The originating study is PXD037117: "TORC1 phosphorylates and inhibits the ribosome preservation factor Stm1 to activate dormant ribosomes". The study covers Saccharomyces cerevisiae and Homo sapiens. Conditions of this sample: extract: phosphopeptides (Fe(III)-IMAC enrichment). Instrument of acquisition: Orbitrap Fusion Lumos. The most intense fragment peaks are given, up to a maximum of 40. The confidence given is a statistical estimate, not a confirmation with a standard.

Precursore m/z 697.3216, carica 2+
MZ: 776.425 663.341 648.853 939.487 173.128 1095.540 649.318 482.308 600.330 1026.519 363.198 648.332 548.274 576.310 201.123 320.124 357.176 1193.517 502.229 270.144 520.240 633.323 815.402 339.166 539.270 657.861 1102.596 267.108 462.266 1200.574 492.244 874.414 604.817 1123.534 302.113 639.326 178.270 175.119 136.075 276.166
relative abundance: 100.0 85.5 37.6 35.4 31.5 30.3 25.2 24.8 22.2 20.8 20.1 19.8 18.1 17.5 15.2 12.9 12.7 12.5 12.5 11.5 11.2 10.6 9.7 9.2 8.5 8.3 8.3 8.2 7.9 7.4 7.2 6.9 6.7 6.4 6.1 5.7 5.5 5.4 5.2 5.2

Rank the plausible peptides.
SLS(+79.97)SYLSNVSTR - high

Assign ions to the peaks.
imm Y (136.08), a2 (173.13), y1 (175.12), b2 (201.12), b3-H3PO4 (270.14), y2 (276.17), b4-H3PO4 (357.18), y3 (363.20), y4 (462.27), b5-H3PO4 (520.24), y10-H3PO4^2 (548.27), y5 (576.31), y11-H3PO4^2 (604.82), b6-H3PO4 (633.32), p-H3PO4^2 (648.33), y6 (663.34), y7 (776.43), y8 (939.49), y9 (1026.52), y10-H3PO4 (1095.54), y10 (1193.52)

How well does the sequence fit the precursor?
Error 0.0 ppm vs. calculated m/z 697.3216.

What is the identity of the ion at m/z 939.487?
That's y8 at m/z 939.487, in other words the last 8 residues (YLSNVSTR), charge 1+.

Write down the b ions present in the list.
b2.